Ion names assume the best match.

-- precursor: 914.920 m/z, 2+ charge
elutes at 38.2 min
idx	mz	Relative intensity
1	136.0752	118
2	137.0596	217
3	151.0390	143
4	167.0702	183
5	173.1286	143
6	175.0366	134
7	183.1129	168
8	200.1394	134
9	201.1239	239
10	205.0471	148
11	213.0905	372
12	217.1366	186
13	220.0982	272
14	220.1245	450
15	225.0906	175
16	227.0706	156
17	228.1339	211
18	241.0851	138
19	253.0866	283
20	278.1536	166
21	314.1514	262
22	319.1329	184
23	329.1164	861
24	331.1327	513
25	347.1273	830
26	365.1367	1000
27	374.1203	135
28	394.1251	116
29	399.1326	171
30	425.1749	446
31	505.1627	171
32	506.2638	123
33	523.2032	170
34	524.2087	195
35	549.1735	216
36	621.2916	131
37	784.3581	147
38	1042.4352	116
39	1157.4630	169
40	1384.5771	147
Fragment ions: 278.15 = y2 | 506.26 = y4 | 621.29 = y5 | 784.36 = y6 | 1042.44 = y8 | 1157.46 = y9 | 1384.58 = y11 | 201.12 = b2 | 183.11 = b2-H2O | 314.15 = b3-H2O | 173.13 = a2 | 136.08 = Imm-Y
Proposed peptide: ISMINLDEEYDDLMK, firm
Molecular formula: C78H125N17O29S2 | Calculated mass: 1827.8271 Da | Bonds covered: 8 of 14 | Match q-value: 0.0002 | Protein: Protein ARG5,6, mitochondrial (ARG5,6, Q01217) | Measured neutral mass: 1827.825 Da | Stretches of unproven order: I1-S2, M3-I4, N5-L6, D12-L13, M14-K15

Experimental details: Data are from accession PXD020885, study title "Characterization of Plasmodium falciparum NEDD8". The sample was sourced from Saccharomyces cerevisiae. Sample conditions: strain: BY4741; material: anti-HA immunoprecipitate of cell lysate; genotype: rub1 deletion expressing HA-tagged P. falciparum NEDD8; treatment: anti-HA immunoprecipitation; medium: YPD; extract: in-gel tryptic digest. The digestion used trypsin. Acquisition: HCD on Q Exactive HF.